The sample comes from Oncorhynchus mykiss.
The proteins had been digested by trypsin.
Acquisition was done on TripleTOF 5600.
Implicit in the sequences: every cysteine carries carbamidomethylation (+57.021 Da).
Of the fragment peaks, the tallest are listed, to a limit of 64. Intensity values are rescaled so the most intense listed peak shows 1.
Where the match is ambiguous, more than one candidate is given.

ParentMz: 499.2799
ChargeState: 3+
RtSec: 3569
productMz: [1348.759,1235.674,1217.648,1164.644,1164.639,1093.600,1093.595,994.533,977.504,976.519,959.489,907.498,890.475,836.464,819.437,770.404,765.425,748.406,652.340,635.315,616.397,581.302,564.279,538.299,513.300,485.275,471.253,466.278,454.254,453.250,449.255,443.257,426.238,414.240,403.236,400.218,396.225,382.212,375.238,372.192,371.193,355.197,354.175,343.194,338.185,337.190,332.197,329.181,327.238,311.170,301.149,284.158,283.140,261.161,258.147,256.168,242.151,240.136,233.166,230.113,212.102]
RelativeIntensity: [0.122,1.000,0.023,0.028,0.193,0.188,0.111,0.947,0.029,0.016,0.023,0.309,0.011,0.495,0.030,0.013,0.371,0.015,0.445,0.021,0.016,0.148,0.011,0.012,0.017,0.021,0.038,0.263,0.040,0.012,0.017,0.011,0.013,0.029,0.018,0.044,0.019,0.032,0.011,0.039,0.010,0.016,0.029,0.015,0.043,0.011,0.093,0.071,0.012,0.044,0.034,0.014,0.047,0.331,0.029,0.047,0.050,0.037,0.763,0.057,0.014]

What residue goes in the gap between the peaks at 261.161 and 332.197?
Delta = 71.036; match: alanine (A) (residue mass 71.037).

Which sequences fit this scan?
FLAAVSAALADKYR 99%

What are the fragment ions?
1235.674	y12
994.533	y9
233.166	a2
836.464	y7
652.340	y5
765.425	y6
261.161	b2
907.498	y8
466.278	y3
1164.639	y11
1093.600	y10
581.302	y4
1348.759	y13
332.197	b3
329.181	internal AAVS
230.113	internal SAA
242.151	internal AAV
256.168	internal LAA
338.185	y2
454.254	y8^2+
240.136	internal AVS-18
819.437	y7-17
258.147	internal AVS
977.504	y9-17
635.315	y5-17
403.236	b4
449.255	y3-17
976.519	y9-18
748.406	y6-17
212.102	internal SAA-18
538.299	y10-18^2+
890.475	y8-17
375.238	a4
564.279	y4-17
371.193	internal ALAD

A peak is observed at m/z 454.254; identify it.
That's y8^2+ at m/z 454.254, in other words the last 8 residues (AALADKYR), charge 2+.